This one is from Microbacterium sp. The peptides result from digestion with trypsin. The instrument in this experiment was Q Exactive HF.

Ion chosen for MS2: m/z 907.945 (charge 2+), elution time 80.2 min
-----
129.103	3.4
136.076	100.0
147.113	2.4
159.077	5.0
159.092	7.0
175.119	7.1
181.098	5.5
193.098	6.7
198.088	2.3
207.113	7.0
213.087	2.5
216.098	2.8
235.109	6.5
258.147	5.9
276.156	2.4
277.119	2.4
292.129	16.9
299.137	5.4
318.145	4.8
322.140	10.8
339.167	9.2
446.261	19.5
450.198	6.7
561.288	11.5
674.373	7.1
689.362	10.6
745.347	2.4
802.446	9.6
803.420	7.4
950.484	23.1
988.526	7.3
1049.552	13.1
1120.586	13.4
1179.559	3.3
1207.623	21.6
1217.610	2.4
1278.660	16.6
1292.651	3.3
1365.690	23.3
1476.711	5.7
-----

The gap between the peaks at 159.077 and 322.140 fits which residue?
Gap 163.063: tyrosine (Y), residue mass 163.063.

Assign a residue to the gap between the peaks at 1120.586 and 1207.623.
That is a gap of 87.037, so it matches serine (S) (residue mass 87.032).

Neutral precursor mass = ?
The value is 1813.875 Da, the product of (m/z − 1.00728) and 2.

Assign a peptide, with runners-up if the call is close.
TGYQSASAVFELDGLEK
Estimated confidence: 99%

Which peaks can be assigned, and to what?
147.113 y1 | 276.156 y2 | 446.261 y4 | 561.288 y5 | 674.373 y6 | 803.420 y7 | 950.484 y8 | 1049.552 y9 | 1120.586 y10 | 1207.623 y11 | 1278.660 y12 | 1365.690 y13 | 159.077 b2 | 322.140 b3 | 450.198 b4 | 129.103 y1-18 | 258.147 y2-18 | 1476.711 y14-17 | 198.088 internal-QS-18 | 216.098 internal-QS | 277.119 internal-FE | 292.129 internal-YQ | 136.076 immonium Y

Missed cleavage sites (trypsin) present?
Zero missed sites.

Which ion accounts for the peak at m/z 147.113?
The signal at m/z 147.113 corresponds to y1, namely the last residue (K), charge 1+.

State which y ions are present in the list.
y1, y2, y4, y5, y6, y7, y8, y9, y10, y11, y12 and y13.

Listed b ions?
b2, b3 and b4.